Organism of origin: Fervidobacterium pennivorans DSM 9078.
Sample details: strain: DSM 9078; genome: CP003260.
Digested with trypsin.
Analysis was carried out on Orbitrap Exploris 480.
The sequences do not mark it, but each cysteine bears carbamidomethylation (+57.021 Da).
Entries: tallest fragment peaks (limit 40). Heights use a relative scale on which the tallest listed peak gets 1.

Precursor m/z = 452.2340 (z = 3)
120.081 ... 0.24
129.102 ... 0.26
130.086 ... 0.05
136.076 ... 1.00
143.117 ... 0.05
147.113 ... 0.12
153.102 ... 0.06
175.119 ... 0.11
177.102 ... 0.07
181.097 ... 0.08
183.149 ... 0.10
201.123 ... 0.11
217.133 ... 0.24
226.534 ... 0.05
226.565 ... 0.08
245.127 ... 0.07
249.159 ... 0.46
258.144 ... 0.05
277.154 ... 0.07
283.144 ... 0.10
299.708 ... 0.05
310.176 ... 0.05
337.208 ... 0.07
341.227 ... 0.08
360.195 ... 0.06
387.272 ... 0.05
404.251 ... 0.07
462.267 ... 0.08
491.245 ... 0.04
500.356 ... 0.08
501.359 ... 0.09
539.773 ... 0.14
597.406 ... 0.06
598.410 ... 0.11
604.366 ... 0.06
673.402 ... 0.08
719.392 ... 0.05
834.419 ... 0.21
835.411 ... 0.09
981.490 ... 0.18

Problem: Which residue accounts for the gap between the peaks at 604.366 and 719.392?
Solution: The separation is 115.026, consistent with aspartate (D) at residue mass 115.027.

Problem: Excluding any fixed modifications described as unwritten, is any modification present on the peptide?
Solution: No reportable modification.

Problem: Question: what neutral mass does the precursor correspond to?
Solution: Take the m/z, subtract 1.00728, multiply what remains by 3, and you get 1353.680 Da.

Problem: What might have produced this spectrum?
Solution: YLPFDDSIKEK
Match probability: 0.95
Alternatives: none in contention

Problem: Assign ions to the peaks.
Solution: 120.081 is imm(F), 129.102 is y1-H2O, 130.086 is y1-NH3, 136.076 is imm(Y), 147.113 is y1, 201.123 is internal SI, 217.133 is internal PF-CO, 245.127 is internal PF, 249.159 is a2, 258.144 is y2-H2O, 277.154 is b2, 404.251 is y3, 491.245 is y8(2+), 539.773 is y9(2+), 604.366 is y5, 719.392 is y6, 834.419 is y7, 981.490 is y8

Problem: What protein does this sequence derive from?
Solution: Uncharacterized protein (Ferpe_1333, H9UD17), residues 410 to 420.

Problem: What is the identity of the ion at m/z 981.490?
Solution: Ion: y8. m/z: 981.490. Corresponds to the last 8 residues (FDDSIKEK), charge 1+.